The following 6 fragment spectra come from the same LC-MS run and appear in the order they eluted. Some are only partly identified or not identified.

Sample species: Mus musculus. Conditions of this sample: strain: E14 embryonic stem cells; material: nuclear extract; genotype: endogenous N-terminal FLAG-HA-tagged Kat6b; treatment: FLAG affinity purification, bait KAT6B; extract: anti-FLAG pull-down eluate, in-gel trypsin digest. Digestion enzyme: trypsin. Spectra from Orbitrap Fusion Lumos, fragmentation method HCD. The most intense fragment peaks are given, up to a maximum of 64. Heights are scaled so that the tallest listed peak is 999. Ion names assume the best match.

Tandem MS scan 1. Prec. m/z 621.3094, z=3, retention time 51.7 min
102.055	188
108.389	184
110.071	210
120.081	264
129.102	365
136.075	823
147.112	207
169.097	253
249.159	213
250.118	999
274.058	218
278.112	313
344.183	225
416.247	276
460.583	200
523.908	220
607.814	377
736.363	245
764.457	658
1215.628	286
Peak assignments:
- y1 +K, 147.112
- y4 +PAT, 416.247
- y11²⁺, 607.814
- y13²⁺ +EQ, 736.363
- b2 +NY, 278.112
- y1-H2O, 129.102
- a2, 250.118
- int. PA, 169.097
- Imm-E, 102.055
- Imm-Y, 136.075
Top hit: NYLEQPGKEC(+57.02)VQPATK, probability 0.90
Modifications: carbamidomethylation on C10
Monoisotopic mass: 1860.9040 Da
Bonds covered: 5 of 15
From protein: Sarcoplasmic/endoplasmic reticulum calcium ATPase 2 (Atp2a2, O55143)

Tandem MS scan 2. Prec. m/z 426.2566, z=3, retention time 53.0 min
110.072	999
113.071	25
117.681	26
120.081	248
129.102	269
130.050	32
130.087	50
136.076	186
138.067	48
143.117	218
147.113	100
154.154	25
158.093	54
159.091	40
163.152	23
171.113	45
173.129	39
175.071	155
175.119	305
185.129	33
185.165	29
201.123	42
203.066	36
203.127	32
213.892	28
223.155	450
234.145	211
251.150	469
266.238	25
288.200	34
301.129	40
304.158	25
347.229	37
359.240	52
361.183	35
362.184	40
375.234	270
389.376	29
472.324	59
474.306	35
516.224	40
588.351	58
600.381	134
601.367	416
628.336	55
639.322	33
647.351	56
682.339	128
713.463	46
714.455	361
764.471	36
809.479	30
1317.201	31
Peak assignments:
- y1 +R, 175.119
- y2 +L, 288.200
- y3 +A, 359.240
- y4 +I, 472.324
- y5 +Q, 600.381
- y1-NH3, 158.093
- Imm-H, 110.072
Top hit: HKRSPAQIALR, probability 0.85
Modifications: none
Monoisotopic mass: 1275.7524 Da
Bonds covered: 5 of 10
From protein: Aldo-keto reductase family 1, member C19 (Akr1c19, G3X9Y6)

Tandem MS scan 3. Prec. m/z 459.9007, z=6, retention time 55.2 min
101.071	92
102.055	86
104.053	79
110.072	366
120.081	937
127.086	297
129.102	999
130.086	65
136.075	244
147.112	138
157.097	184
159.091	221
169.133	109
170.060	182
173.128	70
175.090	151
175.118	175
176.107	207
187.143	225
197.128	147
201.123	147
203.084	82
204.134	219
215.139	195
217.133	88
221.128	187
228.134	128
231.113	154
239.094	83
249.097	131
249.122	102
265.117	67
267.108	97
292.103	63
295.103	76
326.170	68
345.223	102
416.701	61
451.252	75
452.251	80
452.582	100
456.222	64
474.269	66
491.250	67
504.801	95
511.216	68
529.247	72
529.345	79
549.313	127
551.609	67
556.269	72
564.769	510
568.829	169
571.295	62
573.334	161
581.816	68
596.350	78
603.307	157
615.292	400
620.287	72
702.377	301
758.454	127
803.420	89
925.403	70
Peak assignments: none
Top hit: unknown

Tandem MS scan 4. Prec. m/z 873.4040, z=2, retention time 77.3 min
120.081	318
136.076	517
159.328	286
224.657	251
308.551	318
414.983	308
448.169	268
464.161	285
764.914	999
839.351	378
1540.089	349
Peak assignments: none
Top hit: not identified

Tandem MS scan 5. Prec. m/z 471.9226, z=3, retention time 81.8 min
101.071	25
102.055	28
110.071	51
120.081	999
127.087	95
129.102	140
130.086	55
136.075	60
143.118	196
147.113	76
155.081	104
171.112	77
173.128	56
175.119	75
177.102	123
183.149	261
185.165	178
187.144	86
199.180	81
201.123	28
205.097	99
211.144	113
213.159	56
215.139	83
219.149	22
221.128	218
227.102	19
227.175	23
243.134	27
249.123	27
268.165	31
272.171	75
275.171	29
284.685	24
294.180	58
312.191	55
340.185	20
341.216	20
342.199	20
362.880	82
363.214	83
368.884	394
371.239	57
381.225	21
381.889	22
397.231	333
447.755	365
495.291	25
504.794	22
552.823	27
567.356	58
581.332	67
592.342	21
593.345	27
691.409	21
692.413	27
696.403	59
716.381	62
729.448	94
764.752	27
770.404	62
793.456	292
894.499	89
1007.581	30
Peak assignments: none
Top hit: unknown

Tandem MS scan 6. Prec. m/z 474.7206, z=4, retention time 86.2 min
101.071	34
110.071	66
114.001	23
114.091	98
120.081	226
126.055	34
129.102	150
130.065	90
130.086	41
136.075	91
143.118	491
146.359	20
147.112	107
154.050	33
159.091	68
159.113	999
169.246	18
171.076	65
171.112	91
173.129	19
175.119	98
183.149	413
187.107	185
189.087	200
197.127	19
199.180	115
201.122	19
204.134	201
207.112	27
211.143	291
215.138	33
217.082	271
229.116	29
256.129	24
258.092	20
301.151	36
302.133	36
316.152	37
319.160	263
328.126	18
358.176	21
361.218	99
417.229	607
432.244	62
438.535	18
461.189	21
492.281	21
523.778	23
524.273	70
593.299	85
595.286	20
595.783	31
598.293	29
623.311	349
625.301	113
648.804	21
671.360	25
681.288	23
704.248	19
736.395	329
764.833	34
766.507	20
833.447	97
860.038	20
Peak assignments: none
Top hit: unassigned